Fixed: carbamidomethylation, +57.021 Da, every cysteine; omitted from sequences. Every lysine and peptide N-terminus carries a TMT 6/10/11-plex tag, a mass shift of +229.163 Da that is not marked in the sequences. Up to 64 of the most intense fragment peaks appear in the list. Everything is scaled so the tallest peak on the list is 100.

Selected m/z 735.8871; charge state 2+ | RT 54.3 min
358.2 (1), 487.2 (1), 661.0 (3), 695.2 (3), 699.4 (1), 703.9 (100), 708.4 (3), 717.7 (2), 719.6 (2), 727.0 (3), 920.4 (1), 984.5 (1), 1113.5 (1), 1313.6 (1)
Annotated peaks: y4 = 708.4; y6 +M(+15.99)E = 984.5; y7 +E = 1113.5; b2 +QE = 487.2; parent-H2O²⁺ = 727.0
Putative peptide: QEM(+15.99)EAFNK (90%)
PTMs: oxidation on M3 | Mass error: +0.4 ppm | Intensity explained: 8% | Bond coverage: 3 of 7 | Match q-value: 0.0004

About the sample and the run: The origin of the sample is Mus musculus. Proteolysis was carried out with trypsin. Peptides were fragmented with CID and the spectra were recorded on Orbitrap Fusion Lumos. Fragments were measured at unit resolution, so match them within 0.5 m/z.